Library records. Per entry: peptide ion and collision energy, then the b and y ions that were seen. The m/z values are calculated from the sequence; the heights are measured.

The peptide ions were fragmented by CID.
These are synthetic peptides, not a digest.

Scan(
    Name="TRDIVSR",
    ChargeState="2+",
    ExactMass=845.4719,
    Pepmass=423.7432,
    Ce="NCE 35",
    ions=[(175.119,45,"y1"),(243.637,2,"b4++"),(258.156,22,"b2"),(262.151,18,"y2"),(295.169,2,"y5++"),(336.687,2,"b6++"),(361.219,26,"y3"),(373.183,76,"b3"),(474.303,83,"y4"),(486.267,19,"b4"),(585.336,60,"b5"),(589.330,100,"y5"),(672.367,35,"b6")]
)

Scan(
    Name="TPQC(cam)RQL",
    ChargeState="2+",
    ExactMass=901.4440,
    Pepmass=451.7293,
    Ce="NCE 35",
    ions=[(199.108,8,"b2"),(260.160,1,"y2"),(322.153,2,"b5++"),(327.166,2,"b3"),(352.679,25,"y5++"),(386.182,23,"b6++"),(401.205,100,"y6++"),(416.262,7,"y3"),(487.197,2,"b4"),(576.292,21,"y4"),(643.298,4,"b5"),(704.351,25,"y5"),(771.357,2,"b6"),(801.404,2,"y6")]
)

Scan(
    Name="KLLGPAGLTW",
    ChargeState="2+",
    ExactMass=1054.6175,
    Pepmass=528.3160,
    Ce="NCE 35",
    ions=[(205.097,39,"y1"),(242.186,5,"b2"),(306.145,57,"y2"),(355.270,29,"b3"),(412.292,13,"b4"),(419.229,3,"y3"),(426.271,8,"b9++"),(476.250,5,"y4"),(509.345,2,"b5"),(580.382,14,"b6"),(637.403,6,"b7"),(644.340,10,"y6"),(701.362,50,"y7"),(750.487,73,"b8"),(814.446,16,"y8"),(851.535,100,"b9")]
)

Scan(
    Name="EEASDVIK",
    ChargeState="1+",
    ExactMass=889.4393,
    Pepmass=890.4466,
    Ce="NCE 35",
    ions=[(259.092,10,"b2"),(260.197,22,"y2"),(330.130,23,"b3"),(359.265,58,"y3"),(417.162,5,"b4"),(474.292,30,"y4"),(532.189,18,"b5"),(561.324,45,"y5"),(631.257,82,"b6"),(632.361,100,"y6"),(744.341,75,"b7"),(761.404,33,"y7")]
)

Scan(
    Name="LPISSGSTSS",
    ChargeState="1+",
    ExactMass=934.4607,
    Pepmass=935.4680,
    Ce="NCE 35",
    ions=[(324.228,5,"b3"),(381.162,1,"y4"),(411.260,17,"b4"),(438.183,4,"y5"),(498.292,24,"b5"),(525.215,17,"y6"),(555.314,27,"b6"),(612.247,100,"y7"),(642.346,28,"b7"),(725.331,91,"y8"),(743.393,57,"b8"),(822.384,53,"y9"),(830.425,72,"b9")]
)

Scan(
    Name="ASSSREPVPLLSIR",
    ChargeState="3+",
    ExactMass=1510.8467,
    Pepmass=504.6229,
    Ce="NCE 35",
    ions=[(349.732,100,"y6++"),(375.235,3,"y3"),(399.266,8,"y7++"),(407.706,29,"b8++"),(456.233,2,"b9++"),(488.319,8,"y4"),(489.242,2,"b5"),(512.775,1,"b10++"),(569.317,2,"b11++"),(601.403,3,"y5"),(677.396,7,"y12++"),(698.456,28,"y6"),(814.405,36,"b8")]
)

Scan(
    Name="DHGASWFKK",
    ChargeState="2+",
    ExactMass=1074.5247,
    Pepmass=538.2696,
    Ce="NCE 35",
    ions=[(253.093,18,"b2"),(275.208,2,"y2"),(310.115,2,"b3"),(381.152,2,"b4"),(422.276,1,"y3"),(465.217,3,"b8++"),(468.184,1,"b5"),(480.756,100,"y8++"),(608.355,2,"y4"),(654.263,2,"b6"),(695.388,4,"y5"),(766.425,4,"y6"),(801.331,8,"b7"),(823.446,32,"y7"),(929.426,9,"b8")]
)

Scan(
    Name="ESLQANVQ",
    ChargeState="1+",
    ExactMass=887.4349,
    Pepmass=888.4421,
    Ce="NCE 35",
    ions=[(360.188,1,"y3"),(431.225,6,"y4"),(529.262,6,"b5"),(559.283,8,"y5"),(643.305,13,"b6"),(672.367,7,"y6"),(742.373,100,"b7"),(759.400,2,"y7")]
)

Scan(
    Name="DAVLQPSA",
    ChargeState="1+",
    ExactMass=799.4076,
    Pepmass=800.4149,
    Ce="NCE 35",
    ions=[(274.140,8,"y3"),(286.140,42,"b3"),(399.224,45,"b4"),(402.198,10,"y4"),(515.282,8,"y5"),(527.282,100,"b5"),(614.351,3,"y6"),(624.335,5,"b6"),(711.367,8,"b7")]
)

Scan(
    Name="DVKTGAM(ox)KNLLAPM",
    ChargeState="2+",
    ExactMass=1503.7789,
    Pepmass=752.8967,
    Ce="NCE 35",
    ions=[(247.111,35,"y2"),(318.148,10,"y3"),(343.198,2,"b3"),(444.245,3,"b4"),(501.267,1,"b5"),(537.784,2,"b10++"),(544.316,1,"y5"),(572.304,4,"b6"),(581.802,1,"y11++"),(594.326,4,"b11++"),(629.845,44,"b12++"),(645.849,11,"y12++"),(678.371,14,"b13++"),(695.383,18,"y13++"),(719.339,4,"b7"),(786.454,2,"y7"),(847.434,3,"b8"),(933.490,2,"y8"),(961.477,1,"b9"),(1004.527,1,"y9"),(1061.548,4,"y10"),(1074.561,6,"b10"),(1162.596,8,"y11"),(1187.645,26,"b11"),(1258.682,100,"b12")]
)